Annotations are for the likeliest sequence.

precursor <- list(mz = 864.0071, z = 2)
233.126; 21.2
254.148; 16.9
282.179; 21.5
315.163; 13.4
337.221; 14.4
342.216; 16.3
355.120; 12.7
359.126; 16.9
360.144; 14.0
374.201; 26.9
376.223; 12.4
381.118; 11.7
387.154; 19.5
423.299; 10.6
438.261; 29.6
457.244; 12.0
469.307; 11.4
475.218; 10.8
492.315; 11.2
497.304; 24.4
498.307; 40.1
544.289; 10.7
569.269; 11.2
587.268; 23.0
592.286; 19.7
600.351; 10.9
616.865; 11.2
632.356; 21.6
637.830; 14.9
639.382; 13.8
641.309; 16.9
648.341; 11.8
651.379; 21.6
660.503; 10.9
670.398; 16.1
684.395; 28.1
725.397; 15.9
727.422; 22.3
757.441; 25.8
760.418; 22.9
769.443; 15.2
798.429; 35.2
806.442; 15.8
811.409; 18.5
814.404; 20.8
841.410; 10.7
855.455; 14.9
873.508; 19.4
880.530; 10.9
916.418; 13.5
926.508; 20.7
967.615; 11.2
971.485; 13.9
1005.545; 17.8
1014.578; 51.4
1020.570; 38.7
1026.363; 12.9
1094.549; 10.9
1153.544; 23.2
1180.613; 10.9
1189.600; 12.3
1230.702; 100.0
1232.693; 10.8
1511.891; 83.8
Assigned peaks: 1230.702 is y11 | 1511.891 is y14 | 1020.570 is y9 | 497.304 is b5 | 760.418 is y7 | 632.356 is y6 | 651.379 is y12²⁺ | 282.179 is int PIA | 873.508 is y8 | 725.397 is b14-H2O²⁺ | 639.382 is int PIAPIF | 492.315 is int PIAPI | 967.615 is b9
Proposed sequence: SKPIAPIFLQGLSDLK, 90%
Mods: none
Chemical formula: C81H135N19O22
Theoretical neutral mass: 1726.0029 Da
Explained intensity: 31%
Backbone bonds with an ion: 7 of 15
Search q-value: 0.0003
Taxon: Mus musculus
Neutral mass: 1726.000 Da
Order not fixed by the main ion series: S1-K2, P3-I4, P6-I7, G11-K16

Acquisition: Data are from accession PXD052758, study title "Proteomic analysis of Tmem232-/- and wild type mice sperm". Taxonomy: Mus musculus. Sample conditions: material: sperm from caudal epididymis; time: 8 weeks old; multiplexed genotypes: Tmem232 knockout and wild type. Enzyme used for proteolysis: trypsin. The mass spectrometer used for acquisition was timsTOF Pro. Charge deconvolution was applied to those fragments whose charge was readable.